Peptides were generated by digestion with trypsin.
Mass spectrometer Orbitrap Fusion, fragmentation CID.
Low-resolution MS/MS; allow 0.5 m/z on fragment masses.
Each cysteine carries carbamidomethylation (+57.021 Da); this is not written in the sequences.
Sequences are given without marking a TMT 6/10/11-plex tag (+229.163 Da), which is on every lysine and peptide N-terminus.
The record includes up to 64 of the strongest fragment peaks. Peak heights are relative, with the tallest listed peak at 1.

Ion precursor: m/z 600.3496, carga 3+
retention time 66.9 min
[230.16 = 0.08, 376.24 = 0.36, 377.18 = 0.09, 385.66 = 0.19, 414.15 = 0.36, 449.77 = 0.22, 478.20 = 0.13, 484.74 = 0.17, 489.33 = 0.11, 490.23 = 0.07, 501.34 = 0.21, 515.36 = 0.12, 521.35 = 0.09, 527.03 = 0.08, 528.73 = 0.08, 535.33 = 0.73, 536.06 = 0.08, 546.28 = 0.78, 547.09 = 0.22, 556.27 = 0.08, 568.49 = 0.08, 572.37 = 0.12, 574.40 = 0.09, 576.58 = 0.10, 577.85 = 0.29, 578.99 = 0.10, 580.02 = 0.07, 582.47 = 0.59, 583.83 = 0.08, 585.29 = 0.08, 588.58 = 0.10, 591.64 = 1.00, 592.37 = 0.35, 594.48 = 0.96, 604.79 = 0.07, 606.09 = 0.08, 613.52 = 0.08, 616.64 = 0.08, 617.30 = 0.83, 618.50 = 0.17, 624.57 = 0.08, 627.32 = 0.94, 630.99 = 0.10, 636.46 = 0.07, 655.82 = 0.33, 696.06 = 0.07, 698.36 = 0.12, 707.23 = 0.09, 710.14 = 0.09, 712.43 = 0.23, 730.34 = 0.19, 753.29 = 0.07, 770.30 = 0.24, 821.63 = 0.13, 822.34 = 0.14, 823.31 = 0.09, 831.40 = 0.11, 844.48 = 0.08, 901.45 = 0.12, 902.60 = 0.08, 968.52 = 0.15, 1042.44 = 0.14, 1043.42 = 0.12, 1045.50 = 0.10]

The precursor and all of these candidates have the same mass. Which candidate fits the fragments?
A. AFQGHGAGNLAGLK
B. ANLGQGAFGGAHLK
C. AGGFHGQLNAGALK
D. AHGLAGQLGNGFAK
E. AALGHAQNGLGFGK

Final answer: A, AFQGHGAGNLAGLK.

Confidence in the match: 0.99
Fragment annotation:
376.24: y1
489.33: y2
546.28: y3
617.30: y4
730.34: y5
844.48: y6
901.45: y7
515.36: y9^2
583.83: y10^2
770.30: b5
385.66: b5^2
414.15: b6^2
449.77: b7^2
478.20: b8^2
535.33: b9^2
591.64: b10^2
627.32: b11^2
655.82: b12^2
753.29: b5-NH3
712.43: b13^2 or y5-H2O
594.48: parent-H2O^3
377.18: y1 iso1
547.09: y3 iso1
618.50: y4 iso1
902.60: y7 iso1